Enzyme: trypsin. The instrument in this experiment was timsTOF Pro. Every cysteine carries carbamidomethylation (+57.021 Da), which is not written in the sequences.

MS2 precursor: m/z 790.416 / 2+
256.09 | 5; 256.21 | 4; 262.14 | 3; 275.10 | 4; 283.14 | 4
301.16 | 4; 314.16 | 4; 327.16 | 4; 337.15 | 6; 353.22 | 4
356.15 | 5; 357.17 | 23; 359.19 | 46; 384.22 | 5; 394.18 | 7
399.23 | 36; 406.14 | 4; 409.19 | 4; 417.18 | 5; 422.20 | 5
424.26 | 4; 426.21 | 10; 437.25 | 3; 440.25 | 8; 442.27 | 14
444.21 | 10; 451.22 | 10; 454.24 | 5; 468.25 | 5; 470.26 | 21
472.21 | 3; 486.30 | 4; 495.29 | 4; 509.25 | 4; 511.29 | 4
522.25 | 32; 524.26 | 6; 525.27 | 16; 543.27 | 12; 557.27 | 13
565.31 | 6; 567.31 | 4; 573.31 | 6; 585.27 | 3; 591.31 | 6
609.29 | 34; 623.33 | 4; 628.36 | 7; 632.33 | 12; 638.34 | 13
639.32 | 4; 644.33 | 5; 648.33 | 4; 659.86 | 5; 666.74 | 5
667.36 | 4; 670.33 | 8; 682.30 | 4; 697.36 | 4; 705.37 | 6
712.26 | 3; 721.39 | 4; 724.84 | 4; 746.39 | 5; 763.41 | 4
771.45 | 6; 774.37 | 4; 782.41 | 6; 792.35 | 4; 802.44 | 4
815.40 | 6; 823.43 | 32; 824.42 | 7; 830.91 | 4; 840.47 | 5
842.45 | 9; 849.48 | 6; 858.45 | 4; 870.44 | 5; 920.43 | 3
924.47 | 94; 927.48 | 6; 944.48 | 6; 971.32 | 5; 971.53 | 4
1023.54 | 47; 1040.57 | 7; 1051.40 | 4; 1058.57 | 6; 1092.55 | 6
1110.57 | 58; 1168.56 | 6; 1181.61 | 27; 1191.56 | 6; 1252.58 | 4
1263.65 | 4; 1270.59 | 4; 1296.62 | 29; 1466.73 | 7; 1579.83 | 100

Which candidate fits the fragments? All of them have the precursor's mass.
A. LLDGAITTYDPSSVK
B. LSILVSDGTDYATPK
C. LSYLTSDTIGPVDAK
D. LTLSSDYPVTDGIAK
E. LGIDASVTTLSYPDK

E fits best. b and y ions matched in the spectrum: 7 for A, 1 for B, 1 for C, 2 for D and 18 for E.

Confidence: 99%
Peak labels: 1579.83 p | 924.47 y8 | 1110.57 y10 | 1023.54 y9 | 359.19 y3 | 399.23 b4 | 609.29 y5 | 823.43 y7 | 522.25 y4 | 1296.62 y12 | 1181.61 y11 | 357.17 internal GIDA | 470.26 b5 | 442.27 a5 | 638.34 b7-H2O | 1040.57 b11-H2O | 1466.73 y14 | 1058.57 b11 | 1092.55 y10-H2O | 591.31 y11++ | 705.37 y13++ | 256.21 a3 | 971.53 b10 | 858.45 b9 | 262.14 y2